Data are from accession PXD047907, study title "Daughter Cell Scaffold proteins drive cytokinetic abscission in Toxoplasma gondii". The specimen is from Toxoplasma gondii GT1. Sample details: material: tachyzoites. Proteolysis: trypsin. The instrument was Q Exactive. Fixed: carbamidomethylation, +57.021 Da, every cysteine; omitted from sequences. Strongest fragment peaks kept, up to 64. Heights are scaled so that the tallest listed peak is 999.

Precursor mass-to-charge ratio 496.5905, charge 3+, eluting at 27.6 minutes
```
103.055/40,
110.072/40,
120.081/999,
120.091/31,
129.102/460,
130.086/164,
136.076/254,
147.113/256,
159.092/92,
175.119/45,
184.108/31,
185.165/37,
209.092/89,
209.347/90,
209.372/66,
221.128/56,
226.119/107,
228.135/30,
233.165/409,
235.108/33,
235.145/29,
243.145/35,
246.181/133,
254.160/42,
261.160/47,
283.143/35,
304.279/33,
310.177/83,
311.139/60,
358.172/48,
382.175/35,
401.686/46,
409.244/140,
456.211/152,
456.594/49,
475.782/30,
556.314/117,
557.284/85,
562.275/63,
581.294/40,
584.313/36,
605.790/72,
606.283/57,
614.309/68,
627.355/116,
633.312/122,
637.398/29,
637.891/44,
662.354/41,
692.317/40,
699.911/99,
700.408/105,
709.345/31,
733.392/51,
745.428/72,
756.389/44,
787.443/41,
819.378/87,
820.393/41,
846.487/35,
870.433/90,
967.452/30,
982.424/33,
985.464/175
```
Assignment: FINKDNEAFYVK
Match probability: 99%
Modified residues: none; Molecular formula: C70H102N16O20; Calculated mass: 1486.7456 Da; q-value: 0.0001; Order taken from the database: F1-I2
Fragment ions:
120.081 imm F
129.102 y1-H2O
130.086 y1-NH3
136.076 imm Y
147.113 y1
228.135 internal IN
233.165 a2
243.145 internal NK
246.181 y2
261.160 b2
283.143 internal FY-CO
311.139 internal FY
358.172 b3-NH3
382.175 internal AFY
409.244 y3
556.314 y4
557.284 y9^2
605.790 y10-NH3^2
614.309 y10^2
627.355 y5
756.389 y6
870.433 y7
967.452 y8-H2O
985.464 y8